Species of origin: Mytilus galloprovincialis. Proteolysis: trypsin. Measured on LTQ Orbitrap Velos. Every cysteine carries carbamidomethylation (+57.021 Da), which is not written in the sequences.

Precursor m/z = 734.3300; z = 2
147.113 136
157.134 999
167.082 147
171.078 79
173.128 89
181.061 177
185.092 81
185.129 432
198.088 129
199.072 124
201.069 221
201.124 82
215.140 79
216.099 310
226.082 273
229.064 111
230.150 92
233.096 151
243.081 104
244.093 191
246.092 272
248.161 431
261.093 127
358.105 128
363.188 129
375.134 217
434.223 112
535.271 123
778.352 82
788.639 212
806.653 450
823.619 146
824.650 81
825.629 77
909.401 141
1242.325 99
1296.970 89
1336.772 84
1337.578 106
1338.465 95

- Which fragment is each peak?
  147.11 y1 | 157.13 a2 | 185.13 b2 | 230.15 y2-H2O | 248.16 y2 | 363.19 y3 | 375.13 internal MNE | 434.22 y4 | 535.27 y5 | 778.35 y7 | 909.40 y8

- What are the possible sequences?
  AIMNEMENTADTK 99%

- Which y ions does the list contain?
  y1, y2, y3, y4, y5, y7 and y8.

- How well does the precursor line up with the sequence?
  The theoretical m/z is 734.3263, which gives an error of +5.0 ppm.

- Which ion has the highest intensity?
  Ion: a2. m/z: 157.134. Corresponds to the first 2 residues (AI), charge 1+, minus CO.